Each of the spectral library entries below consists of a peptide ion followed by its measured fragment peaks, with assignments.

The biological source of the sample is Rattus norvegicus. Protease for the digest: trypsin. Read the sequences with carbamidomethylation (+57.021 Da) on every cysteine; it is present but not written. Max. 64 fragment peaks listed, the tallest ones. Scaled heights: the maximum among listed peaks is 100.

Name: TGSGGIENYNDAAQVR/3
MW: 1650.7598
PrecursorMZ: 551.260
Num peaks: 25
101.071 10 Q immonium
102.055 17 E immonium
107.967 22
119.049 12
131.081 13 a2
136.076 100 Y immonium
158.092 7 y1-17
158.964 20
159.076 19 b2
175.119 30 y1
250.118 12
274.187 14 y2
342.140 14 b5-18
376.121 40
390.036 14
402.245 30 y3
445.239 13
473.282 54 y4
484.021 16
496.812 11
514.822 11
544.320 40 y5
659.345 32 y6
756.366 8 y7-17
773.386 28 y7
P(correct): 99%

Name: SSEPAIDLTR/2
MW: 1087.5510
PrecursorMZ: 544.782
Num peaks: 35
101.071 10
102.055 82 E immonium
110.072 16
129.066 20
129.102 35
130.050 8
130.086 21
136.076 41
141.102 31 internal-PA-28
143.118 5
147.076 20 a2
147.113 20
157.061 47 b2-18
157.133 13
158.092 5 y1-17
158.964 100
169.097 35 internal-PA
175.071 16 b2
175.119 44 y1
187.144 9
199.072 17
201.123 11
286.103 14 b3-18
321.176 5
334.020 5
389.250 37 y3
393.229 21 y7(2+)
397.208 9 internal-PAID
398.636 12
416.155 43
439.963 8
504.277 35 y4
617.361 39 y5
688.399 38 y6
785.450 97 y7
P(correct): 99%

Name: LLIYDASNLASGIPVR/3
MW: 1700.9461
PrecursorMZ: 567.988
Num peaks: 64
110.071 10
115.086 4
116.070 5
120.081 21
129.102 9
130.086 4
136.075 44 Y immonium
143.118 6
147.112 6
158.092 6 y1-17
159.076 8 internal-AS
169.133 23 internal-PV-28
175.118 50 y1
183.112 7
184.071 4 internal-SN-18
186.123 7 y3(2+)
187.071 4 internal-DA
187.144 15
197.128 21 internal-PV
198.087 5
199.180 78 a2
200.139 5 internal-NL-28
201.122 6
202.081 9 internal-SN
214.154 6
215.139 5
227.175 64 b2
228.133 4 internal-NL
233.091 6
249.159 15 internal-IY-28
251.102 6 internal-YD-28
255.064 4
256.092 4
257.160 9 y2-17
274.187 5 y2
277.154 6 internal-IY
279.097 19 internal-YD
297.155 4
301.186 4
311.206 5
340.258 10 b3
350.133 10 internal-YDA
354.212 53 y3-17
371.239 63 y3
392.180 13 internal-IYD
410.238 4
419.154 4
463.217 6 internal-IYDA
471.291 6
472.294 7
484.323 8 y4
501.228 5
505.263 4 internal-LIYD
541.344 35 y5
576.301 4
618.349 4 b5
628.375 100 y6
664.289 4
681.400 8 y7-18
699.412 57 y7
777.370 4
812.496 8 y8
926.535 5 y9
1199.631 4 y12
P(correct): 99%

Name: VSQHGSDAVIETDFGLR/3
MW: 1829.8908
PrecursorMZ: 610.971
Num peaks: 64
102.055 21 E immonium
110.072 40 H immonium
114.067 30
116.071 20
120.081 59 F immonium
125.096 11
129.102 37
130.050 12
133.043 9
135.039 10
136.076 26
143.118 25
147.076 10
147.113 11
156.077 14
157.097 17
158.092 12 y1-17
159.092 10
167.056 14
175.119 60 y1
185.092 24
187.108 14 b2
203.110 62
212.103 10
213.087 11
213.123 11
215.139 27
220.137 11
229.154 33
239.095 38
243.134 12
255.145 15
261.155 12
271.060 20
272.172 23
280.112 28
282.105 19
283.113 15
285.010 31
299.062 30
303.020 11
321.105 15
335.139 10
345.225 22 y3
355.070 100
369.116 33
433.204 11
441.349 18
452.225 10 b4
492.293 70 y4
596.270 12
607.320 20 y5
708.368 43 y6
711.306 26 b7
754.349 10 a8
782.343 55 b8
811.387 17
819.397 17 y7-18
837.410 55 y7
853.415 17 a9
881.413 40 b9
911.457 15
912.461 16
950.496 22 y8
P(correct): 99%